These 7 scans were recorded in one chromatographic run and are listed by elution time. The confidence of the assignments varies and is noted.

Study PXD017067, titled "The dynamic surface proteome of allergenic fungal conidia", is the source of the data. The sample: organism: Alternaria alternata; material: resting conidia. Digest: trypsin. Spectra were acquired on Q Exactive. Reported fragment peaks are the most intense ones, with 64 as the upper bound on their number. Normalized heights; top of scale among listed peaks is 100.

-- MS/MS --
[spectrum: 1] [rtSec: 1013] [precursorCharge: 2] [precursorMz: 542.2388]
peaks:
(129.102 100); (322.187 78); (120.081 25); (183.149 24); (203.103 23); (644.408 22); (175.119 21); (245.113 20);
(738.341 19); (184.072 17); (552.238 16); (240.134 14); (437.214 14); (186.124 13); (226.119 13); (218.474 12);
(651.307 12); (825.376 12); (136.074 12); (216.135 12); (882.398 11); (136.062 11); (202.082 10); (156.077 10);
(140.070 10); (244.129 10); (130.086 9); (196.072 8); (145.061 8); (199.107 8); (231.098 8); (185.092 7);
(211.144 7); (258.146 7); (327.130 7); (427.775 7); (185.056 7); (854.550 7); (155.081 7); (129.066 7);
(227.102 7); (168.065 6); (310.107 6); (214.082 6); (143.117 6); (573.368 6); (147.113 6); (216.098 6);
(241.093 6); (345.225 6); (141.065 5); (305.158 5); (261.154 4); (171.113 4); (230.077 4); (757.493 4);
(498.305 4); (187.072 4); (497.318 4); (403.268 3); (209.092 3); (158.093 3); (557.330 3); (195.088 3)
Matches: {"GGSGSSVDDFR": 0.99}
Modifications: none; Residues whose order the peaks leave open: G1-S3
Marked peaks: 175.119 [y1]; 322.187 [y2]; 437.214 [y3]; 552.238 [y4]; 651.307 [y5]; 738.341 [y6]; 825.376 [y7]; 882.398 [y8]; 202.082 [b3]; 158.093 [y1-NH3]; 305.158 [y2-NH3]; 184.072 [b3-H2O]; 241.093 [b4-H2O]; 120.081 [immonium F]

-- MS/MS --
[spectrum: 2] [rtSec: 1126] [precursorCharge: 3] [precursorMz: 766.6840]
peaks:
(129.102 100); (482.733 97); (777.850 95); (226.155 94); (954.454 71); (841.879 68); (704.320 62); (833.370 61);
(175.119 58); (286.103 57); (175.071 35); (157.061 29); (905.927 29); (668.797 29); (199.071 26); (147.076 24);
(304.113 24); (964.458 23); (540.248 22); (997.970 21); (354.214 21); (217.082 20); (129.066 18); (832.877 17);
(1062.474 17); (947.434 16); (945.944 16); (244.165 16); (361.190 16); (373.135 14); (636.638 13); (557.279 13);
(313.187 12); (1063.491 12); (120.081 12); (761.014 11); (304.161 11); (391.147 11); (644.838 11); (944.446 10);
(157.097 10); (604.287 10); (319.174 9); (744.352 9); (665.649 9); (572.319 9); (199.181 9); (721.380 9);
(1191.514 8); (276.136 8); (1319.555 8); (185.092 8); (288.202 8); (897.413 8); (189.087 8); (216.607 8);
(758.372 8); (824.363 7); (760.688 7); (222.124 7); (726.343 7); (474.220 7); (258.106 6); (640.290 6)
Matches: no confident match

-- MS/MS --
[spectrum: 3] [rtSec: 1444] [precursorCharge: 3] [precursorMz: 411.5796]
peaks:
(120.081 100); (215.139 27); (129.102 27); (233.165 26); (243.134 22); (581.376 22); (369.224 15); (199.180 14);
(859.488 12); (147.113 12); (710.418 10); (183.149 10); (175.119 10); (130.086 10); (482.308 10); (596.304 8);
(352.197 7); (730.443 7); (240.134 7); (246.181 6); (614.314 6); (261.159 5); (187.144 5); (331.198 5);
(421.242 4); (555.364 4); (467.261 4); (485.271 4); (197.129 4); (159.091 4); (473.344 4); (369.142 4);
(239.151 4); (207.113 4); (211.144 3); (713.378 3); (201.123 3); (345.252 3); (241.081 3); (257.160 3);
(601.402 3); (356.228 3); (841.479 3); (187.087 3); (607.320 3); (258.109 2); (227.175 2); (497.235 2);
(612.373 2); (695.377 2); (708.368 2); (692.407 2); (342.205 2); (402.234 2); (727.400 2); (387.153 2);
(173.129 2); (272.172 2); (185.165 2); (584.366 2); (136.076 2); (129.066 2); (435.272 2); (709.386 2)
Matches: {"FLIEEQKVVK": 0.99}
Modifications: none; Protein: Ribosomal protein L34e (AA0117_g11508, A0A177DLT0); Residues whose order the peaks leave open: F1-L2
Marked peaks: 147.113 [y1]; 246.181 [y2]; 345.252 [y3]; 173.129 [y3^2]; 473.344 [y4]; 601.402 [y5]; 730.443 [y6]; 859.488 [y7]; 261.159 [b2]; 129.102 [y1-H2O]; 130.086 [y1-NH3]; 841.479 [y7-H2O]; 421.242 [y7-H2O^2]; 485.271 [b4-H2O]; 614.314 [b5-H2O]; 233.165 [a2]; 199.180 [internal LI-CO]; 215.139 [internal IE-CO]; 227.175 [internal LI]; 243.134 [internal IE]; 257.160 [internal QK]; 258.109 [internal EQ]; 356.228 [internal QKV]; 369.142 [internal EEQ-H2O]; 387.153 [internal EEQ]; 120.081 [immonium F]

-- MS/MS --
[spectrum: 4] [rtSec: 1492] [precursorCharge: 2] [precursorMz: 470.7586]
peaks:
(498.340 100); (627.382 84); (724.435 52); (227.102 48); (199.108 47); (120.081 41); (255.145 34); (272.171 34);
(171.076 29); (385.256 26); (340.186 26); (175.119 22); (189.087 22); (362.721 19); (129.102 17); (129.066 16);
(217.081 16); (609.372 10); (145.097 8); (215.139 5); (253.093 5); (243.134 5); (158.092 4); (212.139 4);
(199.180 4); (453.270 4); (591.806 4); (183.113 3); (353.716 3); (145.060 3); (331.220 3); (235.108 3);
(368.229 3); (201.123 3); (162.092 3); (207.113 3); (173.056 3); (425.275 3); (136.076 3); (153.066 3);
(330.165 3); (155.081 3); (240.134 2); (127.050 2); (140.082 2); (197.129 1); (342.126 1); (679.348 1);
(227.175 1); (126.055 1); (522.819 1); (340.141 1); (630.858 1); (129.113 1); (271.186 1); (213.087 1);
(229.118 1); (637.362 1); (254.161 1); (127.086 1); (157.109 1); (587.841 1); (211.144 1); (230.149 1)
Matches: {"TDPELLPR": 0.99}
Modifications: none; Residues whose order the peaks leave open: T1-D2
Marked peaks: 175.119 [y1]; 272.171 [y2]; 385.256 [y3]; 498.340 [y4]; 627.382 [y5]; 724.435 [y6]; 362.721 [y6^2]; 217.081 [b2]; 157.109 [y1-H2O]; 158.092 [y1-NH3]; 254.161 [y2-H2O]; 255.145 [y2-NH3]; 368.229 [y3-NH3]; 609.372 [y5-H2O]; 353.716 [y6-H2O^2]; 189.087 [a2]; 199.108 [internal PE-CO]; 199.180 [internal LL-CO]; 211.144 [internal LP]; 213.087 [internal DP]; 215.139 [internal EL-CO]; 227.102 [internal PE]; 227.175 [internal LL]; 243.134 [internal EL]; 340.186 [internal PEL]; 342.126 [internal DPE]; 453.270 [internal PELL]; 129.113 [immonium R]

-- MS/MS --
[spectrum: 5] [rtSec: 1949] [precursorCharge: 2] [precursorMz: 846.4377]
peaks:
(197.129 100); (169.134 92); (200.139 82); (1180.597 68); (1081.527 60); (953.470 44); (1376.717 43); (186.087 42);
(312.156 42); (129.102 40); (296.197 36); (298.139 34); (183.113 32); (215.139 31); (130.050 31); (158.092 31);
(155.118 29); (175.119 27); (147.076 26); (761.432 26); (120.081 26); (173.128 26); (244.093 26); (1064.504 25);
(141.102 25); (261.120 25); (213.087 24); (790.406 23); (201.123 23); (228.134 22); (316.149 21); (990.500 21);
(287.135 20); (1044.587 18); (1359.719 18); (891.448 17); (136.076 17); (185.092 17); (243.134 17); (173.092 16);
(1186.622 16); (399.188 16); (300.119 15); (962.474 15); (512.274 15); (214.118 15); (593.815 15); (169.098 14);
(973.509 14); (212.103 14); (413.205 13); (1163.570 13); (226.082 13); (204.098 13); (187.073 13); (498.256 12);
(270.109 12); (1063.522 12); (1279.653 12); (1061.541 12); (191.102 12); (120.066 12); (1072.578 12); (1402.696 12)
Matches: {"ISDPVVQYRETVNAT": 0.98}
Modifications: none; Protein: Elongation factor 2 (AA0117_g10212, A0A177DKK1); Residues whose order the peaks leave open: I1-S2, R9-N13
Marked peaks: 120.066 [y1]; 191.102 [y2]; 790.406 [y7]; 953.470 [y8]; 1081.527 [y9]; 1180.597 [y10]; 1279.653 [y11]; 1376.717 [y12]; 201.123 [b2]; 316.149 [b3]; 413.205 [b4]; 512.274 [b5]; 173.092 [y2-H2O]; 287.135 [y3-H2O]; 1063.522 [y9-H2O]; 1064.504 [y9-NH3]; 1163.570 [y10-NH3]; 183.113 [b2-H2O]; 298.139 [b3-H2O]; 173.128 [a2]; 296.197 [internal PVV]; 300.119 [internal SDP]; 312.156 [internal DPV]; 399.188 [internal SDPV]; 136.076 [immonium Y]

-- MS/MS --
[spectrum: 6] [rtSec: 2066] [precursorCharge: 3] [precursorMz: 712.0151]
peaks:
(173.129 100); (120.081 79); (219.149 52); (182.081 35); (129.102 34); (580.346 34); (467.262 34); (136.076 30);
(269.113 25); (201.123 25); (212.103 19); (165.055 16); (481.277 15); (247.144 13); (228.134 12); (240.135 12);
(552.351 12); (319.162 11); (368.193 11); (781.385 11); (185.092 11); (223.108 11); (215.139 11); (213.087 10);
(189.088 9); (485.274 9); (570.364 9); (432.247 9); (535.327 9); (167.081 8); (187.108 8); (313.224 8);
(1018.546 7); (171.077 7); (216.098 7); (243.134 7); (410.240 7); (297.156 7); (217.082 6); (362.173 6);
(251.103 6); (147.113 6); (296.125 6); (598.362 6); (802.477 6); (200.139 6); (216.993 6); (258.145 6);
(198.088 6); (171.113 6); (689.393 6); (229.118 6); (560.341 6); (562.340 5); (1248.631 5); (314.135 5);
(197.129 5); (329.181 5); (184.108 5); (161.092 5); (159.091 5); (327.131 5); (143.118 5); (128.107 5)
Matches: {"FVDPNPSETETDIEKIGDK": 0.90}
Modifications: none; Protein: NAD-specific glutamate dehydrogenase (AA0117_g5163, A0A177DJR7); Residues whose order the peaks leave open: F1-V2, P4-N5, P6-E8, T9-E10, T11-D12, G17-D18
Marked peaks: 147.113 [y1]; 319.162 [y3]; 432.247 [y4]; 560.341 [y5]; 689.393 [y6]; 802.477 [y7]; 1018.546 [y9]; 1248.631 [y11]; 781.385 [y14^2]; 247.144 [b2]; 362.173 [b3]; 129.102 [y1-H2O]; 219.149 [a2]; 296.125 [internal PSE-H2O]; 314.135 [internal PSE]; 327.131 [internal DPN]; 120.081 [immonium F]

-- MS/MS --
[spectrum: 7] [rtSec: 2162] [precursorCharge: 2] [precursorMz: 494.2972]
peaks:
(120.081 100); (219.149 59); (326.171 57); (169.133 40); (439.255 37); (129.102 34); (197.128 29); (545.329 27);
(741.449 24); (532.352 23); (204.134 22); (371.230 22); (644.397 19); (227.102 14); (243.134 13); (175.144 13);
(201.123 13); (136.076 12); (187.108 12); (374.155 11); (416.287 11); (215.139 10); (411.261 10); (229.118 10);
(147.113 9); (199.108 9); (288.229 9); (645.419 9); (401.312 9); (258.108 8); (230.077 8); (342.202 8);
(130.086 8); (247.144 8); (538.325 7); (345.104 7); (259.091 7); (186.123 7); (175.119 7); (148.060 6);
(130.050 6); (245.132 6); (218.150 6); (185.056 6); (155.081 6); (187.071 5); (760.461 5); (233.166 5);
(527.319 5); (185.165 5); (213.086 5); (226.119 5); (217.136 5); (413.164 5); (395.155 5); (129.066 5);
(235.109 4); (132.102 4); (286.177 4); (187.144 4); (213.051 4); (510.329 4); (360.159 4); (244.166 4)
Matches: {"VFPVEIVGK": 0.99}
Modifications: none; Protein: 40S ribosomal protein S7 (AA0117_g4813, A0A177DCQ1); Residues whose order the peaks leave open: V1-F2, I6-V7
Marked peaks: 147.113 [y1]; 204.134 [y2]; 416.287 [y4]; 545.329 [y5]; 644.397 [y6]; 741.449 [y7]; 371.230 [y7^2]; 247.144 [b2]; 129.102 [y1-H2O]; 130.086 [y1-NH3]; 186.123 [y2-H2O]; 187.108 [y2-NH3]; 286.177 [y3-NH3]; 527.319 [y5-H2O]; 219.149 [a2]; 326.171 [internal PVE]; 342.202 [internal VEI]; 439.255 [internal PVEI]; 538.325 [internal PVEIV]; 120.081 [immonium F]